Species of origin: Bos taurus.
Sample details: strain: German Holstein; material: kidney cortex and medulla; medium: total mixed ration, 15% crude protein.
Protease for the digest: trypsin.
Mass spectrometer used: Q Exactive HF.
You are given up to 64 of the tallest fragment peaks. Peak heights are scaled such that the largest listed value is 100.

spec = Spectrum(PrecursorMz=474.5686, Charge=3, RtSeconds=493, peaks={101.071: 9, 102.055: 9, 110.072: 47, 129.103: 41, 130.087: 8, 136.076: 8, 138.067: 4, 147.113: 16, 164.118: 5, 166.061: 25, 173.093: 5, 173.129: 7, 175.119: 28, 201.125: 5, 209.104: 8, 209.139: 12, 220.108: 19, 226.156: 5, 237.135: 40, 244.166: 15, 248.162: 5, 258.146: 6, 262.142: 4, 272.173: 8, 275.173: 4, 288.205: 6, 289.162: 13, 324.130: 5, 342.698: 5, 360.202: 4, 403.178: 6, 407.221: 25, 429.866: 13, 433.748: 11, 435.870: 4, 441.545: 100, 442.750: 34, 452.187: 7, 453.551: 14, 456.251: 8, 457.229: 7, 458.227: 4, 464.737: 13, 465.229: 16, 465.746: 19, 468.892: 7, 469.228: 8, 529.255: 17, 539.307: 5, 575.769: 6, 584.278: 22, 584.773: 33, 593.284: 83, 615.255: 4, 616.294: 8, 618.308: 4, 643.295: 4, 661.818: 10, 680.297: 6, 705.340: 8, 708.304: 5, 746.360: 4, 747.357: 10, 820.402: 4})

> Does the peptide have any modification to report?
The answer is no.

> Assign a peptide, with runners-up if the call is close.
VHQEDEQQRPR (99%)

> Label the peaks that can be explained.
mz,ion
175.12,y1
272.17,y2
342.70,y5++
407.22,y6++
464.74,y7++
529.26,y8++
593.28,y9++
661.82,y10++
441.55,y10+++
237.14,b2
575.77,b9++
539.31,y4-NH3
584.28,y9-H2O++
584.77,y9-NH3++
209.14,a2
468.89,prec-NH3+++
101.07,imm Q
102.06,imm E
110.07,imm H
469.23,prec-NH3+++ 13C